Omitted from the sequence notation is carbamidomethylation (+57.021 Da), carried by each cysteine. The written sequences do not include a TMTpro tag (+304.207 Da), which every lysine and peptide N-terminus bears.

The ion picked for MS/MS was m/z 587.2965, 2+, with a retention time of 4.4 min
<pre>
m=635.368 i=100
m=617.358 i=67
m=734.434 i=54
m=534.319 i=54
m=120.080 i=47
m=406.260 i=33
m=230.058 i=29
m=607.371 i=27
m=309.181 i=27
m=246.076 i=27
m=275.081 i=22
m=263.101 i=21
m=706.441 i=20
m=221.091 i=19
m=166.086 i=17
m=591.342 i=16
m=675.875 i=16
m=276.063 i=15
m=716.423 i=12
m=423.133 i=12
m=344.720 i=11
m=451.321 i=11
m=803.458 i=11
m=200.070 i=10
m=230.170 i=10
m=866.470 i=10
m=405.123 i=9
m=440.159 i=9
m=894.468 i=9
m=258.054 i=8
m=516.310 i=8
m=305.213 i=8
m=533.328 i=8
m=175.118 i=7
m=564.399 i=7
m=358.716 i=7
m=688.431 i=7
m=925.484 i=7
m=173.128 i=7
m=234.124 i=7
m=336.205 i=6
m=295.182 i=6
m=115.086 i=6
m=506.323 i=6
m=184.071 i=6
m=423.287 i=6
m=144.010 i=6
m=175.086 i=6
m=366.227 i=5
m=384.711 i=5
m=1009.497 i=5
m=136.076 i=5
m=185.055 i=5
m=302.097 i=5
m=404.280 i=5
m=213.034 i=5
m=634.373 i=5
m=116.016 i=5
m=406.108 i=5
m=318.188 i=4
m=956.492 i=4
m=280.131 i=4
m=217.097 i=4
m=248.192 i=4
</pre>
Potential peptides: {"TQTVCNF": "99%"}
Modified residues: only the fixed ones
Explained intensity: 58%
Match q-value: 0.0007
Measured neutral mass: 1172.578 Da
Cleavage: one end was not made by the enzyme
Order taken from the database: none
Ion assignments: 166.086 is y1, 280.131 is y2, 440.159 is y3, 406.260 is b1, 534.319 is b2, 635.368 is b3, 734.434 is b4, 894.468 is b5, 263.101 is y2-NH3, 423.133 is y3-NH3, 516.310 is b2-H2O, 617.358 is b3-H2O, 716.423 is b4-H2O, 506.323 is a2, 607.371 is a3, 706.441 is a4, 866.470 is a5, 275.081 is internal-CN, 120.080 is imm F, 305.213 is cleaved tag

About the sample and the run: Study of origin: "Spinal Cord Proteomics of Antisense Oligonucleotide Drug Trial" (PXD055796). Species of origin: Homo sapiens. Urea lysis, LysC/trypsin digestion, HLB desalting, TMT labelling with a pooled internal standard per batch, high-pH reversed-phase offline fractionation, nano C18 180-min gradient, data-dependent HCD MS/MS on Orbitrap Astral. Experimental condition: run type: fraction series; material: spinal cord tissue; extract: high-pH reversed-phase peptide fraction; fraction: 62. Protease: trypsin. MS/MS on Orbitrap Astral, fragmentation by HCD.